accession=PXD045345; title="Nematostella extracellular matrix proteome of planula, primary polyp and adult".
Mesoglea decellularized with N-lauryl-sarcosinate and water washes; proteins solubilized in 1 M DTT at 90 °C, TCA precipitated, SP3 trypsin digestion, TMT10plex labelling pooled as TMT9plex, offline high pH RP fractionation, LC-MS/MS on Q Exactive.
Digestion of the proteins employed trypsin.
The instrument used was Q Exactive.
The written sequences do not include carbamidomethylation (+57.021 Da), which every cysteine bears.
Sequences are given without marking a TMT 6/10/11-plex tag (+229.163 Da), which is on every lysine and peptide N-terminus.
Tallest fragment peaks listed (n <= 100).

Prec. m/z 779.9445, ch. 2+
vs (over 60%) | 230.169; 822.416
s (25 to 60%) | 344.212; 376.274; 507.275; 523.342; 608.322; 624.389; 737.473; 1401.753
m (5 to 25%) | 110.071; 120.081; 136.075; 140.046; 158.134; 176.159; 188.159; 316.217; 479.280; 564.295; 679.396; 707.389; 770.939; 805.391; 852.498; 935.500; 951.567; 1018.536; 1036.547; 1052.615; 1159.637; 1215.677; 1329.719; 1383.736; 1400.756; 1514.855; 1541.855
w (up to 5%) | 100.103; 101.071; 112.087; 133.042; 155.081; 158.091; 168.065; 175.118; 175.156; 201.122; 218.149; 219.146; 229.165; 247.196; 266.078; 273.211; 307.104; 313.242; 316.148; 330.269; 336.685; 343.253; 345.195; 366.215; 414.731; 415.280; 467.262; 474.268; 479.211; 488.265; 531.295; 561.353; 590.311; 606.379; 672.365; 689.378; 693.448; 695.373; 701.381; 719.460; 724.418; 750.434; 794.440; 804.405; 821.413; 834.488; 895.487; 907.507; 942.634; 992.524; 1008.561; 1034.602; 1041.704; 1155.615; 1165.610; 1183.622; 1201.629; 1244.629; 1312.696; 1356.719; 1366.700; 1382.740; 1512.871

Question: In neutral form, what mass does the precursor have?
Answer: First m/z − 1.00728, then × 2: 1557.874 Da.

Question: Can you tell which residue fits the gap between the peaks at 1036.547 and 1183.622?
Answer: The distance between the peaks is 147.075, which fits the residue mass of phenylalanine (F), 147.068.

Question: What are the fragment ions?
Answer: 376.274 [y1 +K] | 523.342 [y2 +F] | 624.389 [y3 +T] | 737.473 [y4 +I] | 852.498 [y5 +D] | 951.567 [y6 +V] | 1052.615 [y7 +T] | 1215.677 [y8 +Y] | 344.212 [b1 +N] | 507.275 [b2 +Y] | 608.322 [b3 +T] | 707.389 [b4 +V] | 822.416 [b5 +D] | 935.500 [b6 +I] | 1036.547 [b7 +T] | 1183.622 [b8 +F] | 606.379 [y3-H2O] | 719.460 [y4-H2O] | 834.488 [y5-H2O] | 1034.602 [y7-H2O] | 590.311 [b3-H2O] | 689.378 [b4-H2O] | 804.405 [b5-H2O] | 805.391 [b5-NH3] | 1018.536 [b7-H2O] | 1165.610 [b8-H2O] | 316.217 [a1] | 479.280 [a2] | 679.396 [a4] | 907.507 [a6] | 1155.615 [a8] | 770.939 [precursor-H2O++] | 201.122 [TV internal] | 316.148 [TVD internal] | 479.211 [YTVD internal] | 120.081 [imm(F)] | 136.075 [imm(Y)] | 230.169 [intact tag]

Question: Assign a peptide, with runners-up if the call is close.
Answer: NYTVDITFK
ID confidence: very high, 99%
Competing matches: none found